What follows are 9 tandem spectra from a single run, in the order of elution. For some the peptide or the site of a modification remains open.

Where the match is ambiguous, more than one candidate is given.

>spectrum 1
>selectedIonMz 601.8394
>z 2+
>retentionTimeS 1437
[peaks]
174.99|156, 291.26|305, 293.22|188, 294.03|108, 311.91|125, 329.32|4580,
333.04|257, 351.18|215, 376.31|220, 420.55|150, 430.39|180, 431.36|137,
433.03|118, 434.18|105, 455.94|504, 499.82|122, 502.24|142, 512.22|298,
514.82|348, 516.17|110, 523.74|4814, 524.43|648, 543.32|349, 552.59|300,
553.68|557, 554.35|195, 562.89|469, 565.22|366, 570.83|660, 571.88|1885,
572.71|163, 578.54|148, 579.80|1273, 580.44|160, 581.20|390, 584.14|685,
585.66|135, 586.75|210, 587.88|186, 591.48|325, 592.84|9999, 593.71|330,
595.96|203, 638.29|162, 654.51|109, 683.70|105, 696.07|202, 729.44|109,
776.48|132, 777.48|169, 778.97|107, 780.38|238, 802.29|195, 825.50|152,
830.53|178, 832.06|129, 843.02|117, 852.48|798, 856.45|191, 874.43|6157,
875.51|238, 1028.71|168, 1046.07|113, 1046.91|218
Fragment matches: y3 +GPR 329.32 | b3 +[TMT6plex]-TVL 543.32 | b6 +PPD[Cation:Na] 874.43 | parent-H2O++ 592.84 | b6 13C 875.51
Sequence: [TMT6plex]-TVLPPDGPR with a sodium ion in place of a proton (+21.982 Da) (unlocalised)
Est. probability: 80%
Lower-ranked matches: anything else [20%]

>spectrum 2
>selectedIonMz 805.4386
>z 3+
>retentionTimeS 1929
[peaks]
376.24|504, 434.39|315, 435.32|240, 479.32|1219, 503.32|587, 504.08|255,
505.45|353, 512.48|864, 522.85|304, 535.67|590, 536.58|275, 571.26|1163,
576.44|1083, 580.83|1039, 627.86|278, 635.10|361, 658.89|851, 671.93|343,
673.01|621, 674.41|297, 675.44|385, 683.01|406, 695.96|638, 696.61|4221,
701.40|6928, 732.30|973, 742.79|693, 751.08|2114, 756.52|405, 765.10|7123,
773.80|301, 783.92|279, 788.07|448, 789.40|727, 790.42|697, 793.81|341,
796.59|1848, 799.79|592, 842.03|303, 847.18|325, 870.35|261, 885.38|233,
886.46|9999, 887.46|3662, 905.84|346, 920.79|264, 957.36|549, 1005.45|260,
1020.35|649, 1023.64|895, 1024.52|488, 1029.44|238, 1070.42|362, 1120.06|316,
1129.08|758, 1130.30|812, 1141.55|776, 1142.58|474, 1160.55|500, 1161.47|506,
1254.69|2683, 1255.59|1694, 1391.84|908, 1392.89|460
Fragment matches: y1 +K[TMT6plex] 376.24 | y2 +E 505.45 | y3 +A 576.44 | y4 +V 675.44 | y5 +N 789.40 | y7 +HP 1023.64 | y7++ 512.48 | y8 +H 1160.55 | y10++ +AI 673.01 | y14++ 842.03 | b4 732.30 | b7 +PGA 957.36 | b7++ 479.32 | b8 +I 1070.42 | b9 +A 1141.55 | b9++ 571.26 | b10 +I 1254.69 | b10++ 627.86 | b11 +H 1391.84 | b11++ 696.61 | y8++ or b14+++ 580.83 | y12++ or b12++ 765.10 | y6 or b6 886.46 | y7 13C 1024.52 | b10 13C 1255.59 | b11 13C 1392.89
Sequence: [TMT6plex]-D[Dehydrated]QNYPGAIAIHHPNVAEK[TMT6plex]
Est. probability: 85%
Lower-ranked matches: anything else [15%]
Precursor mass error: +1.3 ppm
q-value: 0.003
Organism: Achromobacter lyticus

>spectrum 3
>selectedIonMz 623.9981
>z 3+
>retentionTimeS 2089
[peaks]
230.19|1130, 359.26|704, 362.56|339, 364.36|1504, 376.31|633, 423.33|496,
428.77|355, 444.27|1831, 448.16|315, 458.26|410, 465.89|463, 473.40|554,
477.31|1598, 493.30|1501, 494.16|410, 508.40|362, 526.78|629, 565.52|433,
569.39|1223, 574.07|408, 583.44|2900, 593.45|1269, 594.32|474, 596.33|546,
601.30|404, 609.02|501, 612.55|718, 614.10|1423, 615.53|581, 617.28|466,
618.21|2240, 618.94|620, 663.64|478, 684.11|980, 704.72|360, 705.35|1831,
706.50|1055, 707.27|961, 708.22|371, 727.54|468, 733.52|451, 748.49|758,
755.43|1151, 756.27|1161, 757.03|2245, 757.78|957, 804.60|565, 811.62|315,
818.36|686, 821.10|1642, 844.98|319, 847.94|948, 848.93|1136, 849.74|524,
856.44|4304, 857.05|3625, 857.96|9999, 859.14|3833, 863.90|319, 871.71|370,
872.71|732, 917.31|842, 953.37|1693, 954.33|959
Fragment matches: -
Sequence: not identified

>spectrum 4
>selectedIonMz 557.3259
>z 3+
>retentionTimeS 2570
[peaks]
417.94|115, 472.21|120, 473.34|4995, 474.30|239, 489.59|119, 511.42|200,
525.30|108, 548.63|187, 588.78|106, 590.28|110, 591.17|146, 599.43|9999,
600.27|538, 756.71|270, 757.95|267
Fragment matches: -
Sequence: unknown

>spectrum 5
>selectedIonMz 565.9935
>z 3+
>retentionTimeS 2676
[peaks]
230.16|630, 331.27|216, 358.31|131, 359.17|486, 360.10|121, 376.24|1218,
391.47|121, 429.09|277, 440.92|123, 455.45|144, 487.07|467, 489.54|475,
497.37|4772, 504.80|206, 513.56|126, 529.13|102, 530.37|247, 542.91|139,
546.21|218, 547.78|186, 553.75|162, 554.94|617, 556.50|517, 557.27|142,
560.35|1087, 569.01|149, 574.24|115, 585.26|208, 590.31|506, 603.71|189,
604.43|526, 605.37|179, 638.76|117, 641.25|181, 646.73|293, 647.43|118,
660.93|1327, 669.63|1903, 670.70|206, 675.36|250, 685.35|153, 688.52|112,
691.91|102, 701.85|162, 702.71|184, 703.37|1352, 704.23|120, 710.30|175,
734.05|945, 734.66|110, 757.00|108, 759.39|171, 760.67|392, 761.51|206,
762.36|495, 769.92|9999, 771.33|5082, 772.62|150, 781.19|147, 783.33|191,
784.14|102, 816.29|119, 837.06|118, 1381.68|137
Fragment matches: -
Sequence: unknown

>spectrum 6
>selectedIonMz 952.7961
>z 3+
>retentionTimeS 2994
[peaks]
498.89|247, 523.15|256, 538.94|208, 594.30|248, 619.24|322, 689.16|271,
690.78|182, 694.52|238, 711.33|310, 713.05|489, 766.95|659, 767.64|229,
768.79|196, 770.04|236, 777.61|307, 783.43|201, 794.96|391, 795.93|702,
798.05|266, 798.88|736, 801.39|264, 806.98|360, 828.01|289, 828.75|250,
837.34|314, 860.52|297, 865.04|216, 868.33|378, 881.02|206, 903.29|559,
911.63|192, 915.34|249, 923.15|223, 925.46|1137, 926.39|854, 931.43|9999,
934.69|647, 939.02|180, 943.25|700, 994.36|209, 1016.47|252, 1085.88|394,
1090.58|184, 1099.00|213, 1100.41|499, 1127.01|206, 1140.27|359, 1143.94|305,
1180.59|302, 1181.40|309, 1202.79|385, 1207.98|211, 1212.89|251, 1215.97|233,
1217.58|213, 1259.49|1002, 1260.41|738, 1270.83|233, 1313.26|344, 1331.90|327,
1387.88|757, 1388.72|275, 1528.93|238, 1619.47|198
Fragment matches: y8 903.29 | y9 +L 1016.47 | y11 +GW 1259.49 | y12++ +Q 694.52 | b5 860.52 | b6 +A 931.43 | b12++ 798.88 | y11 13C 1260.41
Sequence: [TMT6plex]-HQAFM[Oxidation]AELASHQGWLENIDAEGR with an M+1 precursor
Est. probability: 95%
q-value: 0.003
Organism: Mus musculus

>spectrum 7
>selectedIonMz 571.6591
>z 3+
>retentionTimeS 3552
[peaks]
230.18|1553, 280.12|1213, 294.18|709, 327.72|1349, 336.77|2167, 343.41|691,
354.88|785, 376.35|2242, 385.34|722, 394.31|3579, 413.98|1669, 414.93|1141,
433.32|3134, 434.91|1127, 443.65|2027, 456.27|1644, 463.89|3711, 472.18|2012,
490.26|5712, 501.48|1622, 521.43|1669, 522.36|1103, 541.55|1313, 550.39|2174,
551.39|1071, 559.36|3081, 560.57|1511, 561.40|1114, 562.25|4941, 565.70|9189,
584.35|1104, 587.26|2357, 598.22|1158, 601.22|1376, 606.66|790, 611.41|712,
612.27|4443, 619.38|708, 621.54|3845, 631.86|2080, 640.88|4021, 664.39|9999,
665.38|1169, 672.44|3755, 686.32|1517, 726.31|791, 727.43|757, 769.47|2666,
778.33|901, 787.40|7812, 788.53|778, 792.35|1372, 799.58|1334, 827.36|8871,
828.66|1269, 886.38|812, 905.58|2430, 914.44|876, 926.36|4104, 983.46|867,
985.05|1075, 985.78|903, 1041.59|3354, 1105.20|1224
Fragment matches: y1 +K[TMT6plex] 376.35 | y2 +G 433.32 | y3 +G 490.26 | y4 +S[Dehydrated] 559.36 | y5 +L 672.44 | y5++ 336.77 | y6 +D 787.40 | y6++ 394.31 | y7 +V 886.38 | y7++ 443.65 | y9++ +YY 606.66 | b3 +[TMT6plex]-SAL 501.48 | b4 +Y 664.39 | b5 +Y 827.36 | b6++ +V 463.89 | b7 +D 1041.59 | b7++ 521.43 | b9++ +LS[Dehydrated] 612.27 | b10++ +G 640.88 | y6-H2O 769.47 | y6-H2O++ 385.34 | y7-H2O++ 434.91 | b10-H2O++ 631.86 | parent-H2O+++ 565.70 | b4 13C 665.38 | y6 13C 788.53
Sequence: [TMT6plex]-SALYYVDLS[Dehydrated]GGK[TMT6plex]
Est. probability: 90%
Precursor mass error: +0.2 ppm
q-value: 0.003
Organism: Mus musculus

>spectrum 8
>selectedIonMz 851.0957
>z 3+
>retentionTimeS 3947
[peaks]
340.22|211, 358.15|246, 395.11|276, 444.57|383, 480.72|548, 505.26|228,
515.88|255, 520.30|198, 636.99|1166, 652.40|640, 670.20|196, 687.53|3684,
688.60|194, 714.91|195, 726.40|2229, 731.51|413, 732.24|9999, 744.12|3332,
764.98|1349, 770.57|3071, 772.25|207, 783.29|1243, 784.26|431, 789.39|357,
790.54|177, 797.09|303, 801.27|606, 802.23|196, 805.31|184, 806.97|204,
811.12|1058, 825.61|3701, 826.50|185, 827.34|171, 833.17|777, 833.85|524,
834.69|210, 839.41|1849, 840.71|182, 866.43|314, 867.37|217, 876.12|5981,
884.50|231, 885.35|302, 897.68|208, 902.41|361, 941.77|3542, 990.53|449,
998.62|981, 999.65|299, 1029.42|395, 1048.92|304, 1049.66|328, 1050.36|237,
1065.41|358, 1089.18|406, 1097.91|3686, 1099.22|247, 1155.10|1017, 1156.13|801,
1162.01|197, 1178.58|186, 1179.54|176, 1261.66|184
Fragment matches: y2 +EK[TMT6plex] 505.26 | y3 +F 652.40 | y4 +H 789.39 | y7++ +AAV 515.88 | y9++ +NQ 636.99 | y10++ +T 687.53 | y11++ +I 744.12 | y12++ +Y 825.61 | y13++ +T 876.12 | y14++ +M 941.77 | y15++ +N 998.62 | y17++ +PT 1097.91 | y17+++ 732.24 | y18++ +D 1155.10 | y18+++ 770.57 | b3 +ELD 358.15 | b7 801.27 | b8 +T 902.41 | b9 +Y 1065.41 | b10 +I 1178.58 | b14++ 797.09 | b3-H2O 340.22 | b7-H2O 783.29 | b8-NH3 885.35 | y4 13C 790.54 | b7 13C 802.23
Sequence: ELDPTNMTYITNQAAVHFEK[TMT6plex]
Est. probability: 99%
Precursor mass error: +1.0 ppm
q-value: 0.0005
Organism: Mus musculus

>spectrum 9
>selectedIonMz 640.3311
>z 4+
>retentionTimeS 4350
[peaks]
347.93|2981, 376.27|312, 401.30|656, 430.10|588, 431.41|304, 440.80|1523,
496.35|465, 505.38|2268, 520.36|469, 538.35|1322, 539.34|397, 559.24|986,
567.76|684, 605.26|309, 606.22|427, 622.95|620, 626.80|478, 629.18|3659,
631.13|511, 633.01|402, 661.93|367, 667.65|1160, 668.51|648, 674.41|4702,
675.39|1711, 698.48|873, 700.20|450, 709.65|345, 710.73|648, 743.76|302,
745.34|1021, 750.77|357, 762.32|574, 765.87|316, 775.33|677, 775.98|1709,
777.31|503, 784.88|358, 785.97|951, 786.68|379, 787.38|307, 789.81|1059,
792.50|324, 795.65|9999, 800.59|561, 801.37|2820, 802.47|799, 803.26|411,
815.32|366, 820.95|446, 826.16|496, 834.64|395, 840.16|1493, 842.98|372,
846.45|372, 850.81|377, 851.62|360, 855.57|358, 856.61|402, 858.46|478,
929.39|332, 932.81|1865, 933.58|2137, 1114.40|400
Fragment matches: -
Sequence: none found

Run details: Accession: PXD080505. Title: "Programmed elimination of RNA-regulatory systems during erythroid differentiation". Species in the dataset: Homo sapiens and Mus musculus. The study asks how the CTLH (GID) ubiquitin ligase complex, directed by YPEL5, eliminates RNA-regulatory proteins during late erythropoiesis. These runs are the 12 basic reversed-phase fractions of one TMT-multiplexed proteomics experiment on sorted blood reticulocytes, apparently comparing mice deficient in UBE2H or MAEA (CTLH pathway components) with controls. The sample: material: sorted blood reticulocytes; method: TMT multiplexed, SPS-MS3 with FAIMS; fraction: BPRP fraction 02. Proteins were digested with trypsin. Fragmentation type: CID. The fragment scans are low resolution (about ±0.5 m/z).